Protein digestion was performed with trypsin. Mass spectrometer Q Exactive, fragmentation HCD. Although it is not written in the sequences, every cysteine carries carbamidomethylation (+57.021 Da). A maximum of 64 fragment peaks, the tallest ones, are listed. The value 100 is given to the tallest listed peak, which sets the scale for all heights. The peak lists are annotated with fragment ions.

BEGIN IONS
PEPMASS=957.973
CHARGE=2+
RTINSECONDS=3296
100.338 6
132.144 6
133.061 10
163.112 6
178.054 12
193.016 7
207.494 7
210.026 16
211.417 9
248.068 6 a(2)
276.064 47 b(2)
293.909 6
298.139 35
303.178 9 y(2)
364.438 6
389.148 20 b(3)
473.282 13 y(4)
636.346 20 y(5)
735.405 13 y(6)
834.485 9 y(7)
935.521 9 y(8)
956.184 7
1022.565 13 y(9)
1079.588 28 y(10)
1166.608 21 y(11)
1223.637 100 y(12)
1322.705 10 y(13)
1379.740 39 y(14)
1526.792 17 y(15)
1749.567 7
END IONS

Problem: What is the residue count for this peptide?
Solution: 18 residues.

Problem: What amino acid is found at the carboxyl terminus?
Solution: R (arginine).

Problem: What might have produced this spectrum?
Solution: DCIFGVGSGSTVVYAVQR [99%]

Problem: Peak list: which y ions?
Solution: y2, y4, y5, y6, y7, y8, y9, y10, y11, y12, y13, y14 and y15.